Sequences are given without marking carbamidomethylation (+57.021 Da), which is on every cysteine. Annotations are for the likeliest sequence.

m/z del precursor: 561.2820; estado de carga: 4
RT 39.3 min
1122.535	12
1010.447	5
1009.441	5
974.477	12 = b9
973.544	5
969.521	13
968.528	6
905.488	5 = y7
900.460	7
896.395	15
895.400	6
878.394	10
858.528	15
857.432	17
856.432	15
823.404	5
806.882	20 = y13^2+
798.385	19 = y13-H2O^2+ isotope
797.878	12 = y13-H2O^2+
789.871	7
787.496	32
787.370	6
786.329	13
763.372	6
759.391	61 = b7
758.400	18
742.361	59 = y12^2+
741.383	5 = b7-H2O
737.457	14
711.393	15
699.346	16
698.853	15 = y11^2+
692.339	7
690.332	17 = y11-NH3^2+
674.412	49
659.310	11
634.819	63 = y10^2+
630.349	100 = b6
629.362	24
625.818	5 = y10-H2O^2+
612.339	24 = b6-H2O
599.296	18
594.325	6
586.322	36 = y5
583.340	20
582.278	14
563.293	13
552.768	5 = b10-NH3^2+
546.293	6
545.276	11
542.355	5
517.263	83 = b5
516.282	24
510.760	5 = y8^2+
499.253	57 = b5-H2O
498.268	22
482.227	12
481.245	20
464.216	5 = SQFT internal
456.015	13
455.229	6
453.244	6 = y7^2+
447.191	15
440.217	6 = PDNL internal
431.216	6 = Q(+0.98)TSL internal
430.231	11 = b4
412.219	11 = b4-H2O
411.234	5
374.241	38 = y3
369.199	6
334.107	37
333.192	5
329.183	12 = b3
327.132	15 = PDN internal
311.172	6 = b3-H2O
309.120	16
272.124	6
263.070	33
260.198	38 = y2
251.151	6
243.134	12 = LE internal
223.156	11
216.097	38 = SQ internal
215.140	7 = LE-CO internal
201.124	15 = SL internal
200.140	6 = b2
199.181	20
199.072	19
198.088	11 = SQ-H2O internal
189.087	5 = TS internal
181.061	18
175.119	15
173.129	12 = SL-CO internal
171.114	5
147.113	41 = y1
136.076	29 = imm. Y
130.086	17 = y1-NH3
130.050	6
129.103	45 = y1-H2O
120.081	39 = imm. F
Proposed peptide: KAQ(+0.98)TSLESQFTDRYPDNLK
Match confidence: 0.99
Molecular formula: C97H152N26O35
Bonds covered: 14 of 18
Species: Homo sapiens
Observed mass: 2241.099 Da
Residues the ladder does not order: K1-A2, F10-T11, R13-Y14, P15-D16

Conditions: Sample origin: Homo sapiens. Enzyme used for proteolysis: trypsin. Fragmentation by HCD.